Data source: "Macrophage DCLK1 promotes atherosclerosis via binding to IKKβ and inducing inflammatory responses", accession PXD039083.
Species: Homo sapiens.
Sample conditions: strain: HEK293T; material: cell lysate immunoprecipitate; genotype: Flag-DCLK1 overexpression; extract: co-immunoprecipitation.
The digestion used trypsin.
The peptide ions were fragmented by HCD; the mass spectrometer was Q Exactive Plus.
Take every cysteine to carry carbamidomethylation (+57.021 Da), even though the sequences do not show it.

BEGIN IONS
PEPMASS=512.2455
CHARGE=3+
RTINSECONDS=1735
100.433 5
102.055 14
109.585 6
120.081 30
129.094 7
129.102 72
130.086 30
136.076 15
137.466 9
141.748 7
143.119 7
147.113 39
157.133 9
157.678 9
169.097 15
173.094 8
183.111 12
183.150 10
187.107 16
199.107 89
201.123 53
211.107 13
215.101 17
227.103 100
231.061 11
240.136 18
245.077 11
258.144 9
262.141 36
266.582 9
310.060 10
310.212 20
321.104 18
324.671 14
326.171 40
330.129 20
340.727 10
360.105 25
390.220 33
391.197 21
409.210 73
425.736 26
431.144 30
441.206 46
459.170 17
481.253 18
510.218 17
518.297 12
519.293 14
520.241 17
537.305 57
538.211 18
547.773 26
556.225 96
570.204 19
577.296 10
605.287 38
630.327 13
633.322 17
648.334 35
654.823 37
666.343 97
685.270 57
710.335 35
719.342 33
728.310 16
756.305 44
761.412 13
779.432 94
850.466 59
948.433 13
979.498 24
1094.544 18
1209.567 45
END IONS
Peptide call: PEVDDEALEKFDK, 99%
Mods: none
Elemental formula: C67H103N15O26
Monoisotopic mass: 1533.7199 Da
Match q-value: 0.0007
Protein match: Beta-lactoglobulin (LGB, P02754)
Taxon: Bos taurus
Cleavage: one end was not made by the enzyme
Residues whose order the peaks leave open: none
Peak labels: 102.055 -> imm(E), 120.081 -> imm(F), 129.102 -> y1-H2O, 130.086 -> y1-NH3, 147.113 -> y1, 187.107 -> int(VD-CO), 199.107 -> a2, 215.101 -> int(VD), 227.103 -> b2, 231.061 -> int(DD), 240.136 -> int(EK-H2O), 245.077 -> int(DE), 258.144 -> int(EK), 262.141 -> y2, 324.671 -> y5-H2O 2+, 326.171 -> b3, 330.129 -> int(VDD), 360.105 -> int(DDE), 390.220 -> y6 2+, 391.197 -> y3-H2O, 409.210 -> y3, 425.736 -> y7 2+, 431.144 -> int(DDEA), 441.206 -> b4, 459.170 -> int(EVDD), 481.253 -> y8-H2O 2+, 518.297 -> int(LEKF), 519.293 -> y4-H2O, 520.241 -> int(EKFD), 537.305 -> y4, 538.211 -> b5-H2O, 547.773 -> y9 2+, 556.225 -> b5, 605.287 -> y10 2+, 648.334 -> y5-H2O, 654.823 -> y11 2+, 666.343 -> y5, 685.270 -> b6, 710.335 -> y12-H2O 2+, 719.342 -> y12 2+, 728.310 -> a7, 756.305 -> b7, 761.412 -> y6-H2O, 779.432 -> y6, 850.466 -> y7, 1094.544 -> y9, 1209.567 -> y10